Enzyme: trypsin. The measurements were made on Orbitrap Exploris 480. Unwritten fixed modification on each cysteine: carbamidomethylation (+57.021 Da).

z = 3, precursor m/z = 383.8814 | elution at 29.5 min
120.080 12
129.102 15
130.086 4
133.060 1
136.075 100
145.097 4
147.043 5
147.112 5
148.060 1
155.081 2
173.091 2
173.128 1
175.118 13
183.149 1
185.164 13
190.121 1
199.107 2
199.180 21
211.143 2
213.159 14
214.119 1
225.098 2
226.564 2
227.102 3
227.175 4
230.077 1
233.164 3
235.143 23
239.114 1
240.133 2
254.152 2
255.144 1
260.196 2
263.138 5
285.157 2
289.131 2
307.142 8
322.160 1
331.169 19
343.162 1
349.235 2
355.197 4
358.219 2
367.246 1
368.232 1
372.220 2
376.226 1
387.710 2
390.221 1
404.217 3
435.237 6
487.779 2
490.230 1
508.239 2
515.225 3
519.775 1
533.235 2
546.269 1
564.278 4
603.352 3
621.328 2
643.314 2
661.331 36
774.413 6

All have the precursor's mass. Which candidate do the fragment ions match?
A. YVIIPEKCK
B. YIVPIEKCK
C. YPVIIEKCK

Option A. How many b and y ions match? 10 for A, 7 for B and 4 for C.

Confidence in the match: almost certain
Annotated peaks: 147.112 = y1+; 307.142 = y2+; 435.237 = y3+; 564.278 = y4+; 661.331 = y5+; 331.169 = y5++; 774.413 = y6+; 387.710 = y6++; 263.138 = b2+; 376.226 = b3+; 129.102 = y1-H2O+; 130.086 = y1-NH3+; 289.131 = y2-H2O+; 546.269 = y4-H2O+; 643.314 = y5-H2O+; 235.143 = a2+; 183.149 = int IP-CO; 185.164 = int VI-CO; 199.107 = int PE-CO; 199.180 = int II-CO; 211.143 = int IP; 213.159 = int VI; 227.102 = int PE; 227.175 = int II; 355.197 = int PEK; 515.225 = int PEKC; 136.075 = Imm-Y